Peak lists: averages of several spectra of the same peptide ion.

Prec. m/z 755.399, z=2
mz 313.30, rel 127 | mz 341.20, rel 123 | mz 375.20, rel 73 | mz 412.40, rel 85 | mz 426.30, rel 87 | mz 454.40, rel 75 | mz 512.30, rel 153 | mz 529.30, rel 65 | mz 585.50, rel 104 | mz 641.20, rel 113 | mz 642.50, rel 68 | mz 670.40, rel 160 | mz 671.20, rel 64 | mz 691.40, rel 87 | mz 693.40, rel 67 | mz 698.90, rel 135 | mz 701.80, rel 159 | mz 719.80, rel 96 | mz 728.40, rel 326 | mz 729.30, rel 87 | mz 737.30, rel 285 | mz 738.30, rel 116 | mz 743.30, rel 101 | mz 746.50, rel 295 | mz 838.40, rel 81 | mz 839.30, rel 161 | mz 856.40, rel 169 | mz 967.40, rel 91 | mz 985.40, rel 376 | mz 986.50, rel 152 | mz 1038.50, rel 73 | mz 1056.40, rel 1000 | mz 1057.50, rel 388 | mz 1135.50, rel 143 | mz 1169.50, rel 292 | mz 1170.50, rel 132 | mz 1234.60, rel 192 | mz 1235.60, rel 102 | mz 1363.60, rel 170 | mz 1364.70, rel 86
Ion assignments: 375.20 y(3) +VEK; 512.30 y(4) +H; 641.20 y(5) +E; 728.40 y(6) +S; 856.40 y(7) +Q; 985.40 y(8) +E; 1056.40 y(9) +A; 1169.50 y(10) +I; 585.50 y(10)²⁺; 670.40 y(12)²⁺ +GL; 698.90 y(13)²⁺ +G; 341.20 b(4); 454.40 b(5) +I; 1135.50 b(11); 1234.60 b(12) +V; 1363.60 b(13) +E; 838.40 y(7)-H2O; 839.30 y(7)-NH3; 967.40 y(8)-H2O; 1038.50 y(9)-H2O; 426.30 a(5); 746.50 precursor-H2O²⁺; 729.30 y(6)+i; 986.50 y(8)+i; 1057.50 y(9)+i; 1170.50 y(10)+i; 1235.60 b(12)+i; 1364.70 b(13)+i
Top hit: IGGLIAEQSEHVEK
Est. probability: 99%
Modifications: none
Molecular formula: C65H108N18O23
Theoretical neutral mass: 1508.7835 Da
Bond coverage: 12 of 13
Taxon: Schizosaccharomyces pombe
Order not shown by the fragments: G3-L4

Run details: The material is from Schizosaccharomyces pombe. Precursor fragmentation: CID. The fragment scans are low resolution (about ±0.5 m/z).